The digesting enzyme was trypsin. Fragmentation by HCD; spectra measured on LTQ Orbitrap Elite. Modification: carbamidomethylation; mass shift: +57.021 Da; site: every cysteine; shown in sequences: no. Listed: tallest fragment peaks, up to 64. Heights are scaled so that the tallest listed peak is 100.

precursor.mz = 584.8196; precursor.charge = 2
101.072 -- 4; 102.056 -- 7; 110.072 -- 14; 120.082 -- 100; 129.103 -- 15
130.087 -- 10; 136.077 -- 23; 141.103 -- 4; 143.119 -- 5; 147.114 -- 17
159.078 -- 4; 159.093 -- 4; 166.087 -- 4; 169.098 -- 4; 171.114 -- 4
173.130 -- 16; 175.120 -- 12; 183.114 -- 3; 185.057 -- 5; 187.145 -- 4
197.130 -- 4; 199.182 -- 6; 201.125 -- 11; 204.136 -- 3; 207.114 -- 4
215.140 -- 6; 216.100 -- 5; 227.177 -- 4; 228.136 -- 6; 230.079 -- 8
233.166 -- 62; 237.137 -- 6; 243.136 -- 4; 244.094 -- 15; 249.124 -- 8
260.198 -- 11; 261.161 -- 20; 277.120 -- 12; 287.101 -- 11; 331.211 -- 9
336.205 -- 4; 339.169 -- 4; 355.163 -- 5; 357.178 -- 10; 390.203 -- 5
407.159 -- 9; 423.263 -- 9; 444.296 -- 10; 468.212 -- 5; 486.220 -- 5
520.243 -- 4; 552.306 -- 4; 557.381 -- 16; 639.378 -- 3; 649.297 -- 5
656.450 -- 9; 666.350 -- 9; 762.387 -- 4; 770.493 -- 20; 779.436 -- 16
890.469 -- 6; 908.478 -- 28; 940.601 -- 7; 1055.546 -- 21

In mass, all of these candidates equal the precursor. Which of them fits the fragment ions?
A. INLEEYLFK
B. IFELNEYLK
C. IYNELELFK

IFELNEYLK, labeled B.

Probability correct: 99%
Identified fragments: {"147.114": "y_1 +K", "260.198": "y_2 +L", "423.263": "y_3 +Y", "552.306": "y_4 +E", "666.350": "y_5 +N", "779.436": "y_6 +L", "908.478": "y_7 +E", "1055.546": "y_8 +F", "261.161": "b_2 +IF", "390.203": "b_3 +E", "129.103": "y_1-H2O", "130.087": "y_1-NH3", "890.469": "y_7-H2O", "233.166": "a_2", "215.140": "int EL-CO", "216.100": "int NE-CO", "228.136": "int LN", "243.136": "int EL", "244.094": "int NE", "249.124": "int FE-CO", "277.120": "int FE", "339.169": "int ELN-H2O", "357.178": "int ELN", "407.159": "int NEY", "486.220": "int ELNE", "520.243": "int LNEY", "102.056": "E immonium", "120.082": "F immonium", "136.077": "Y immonium"}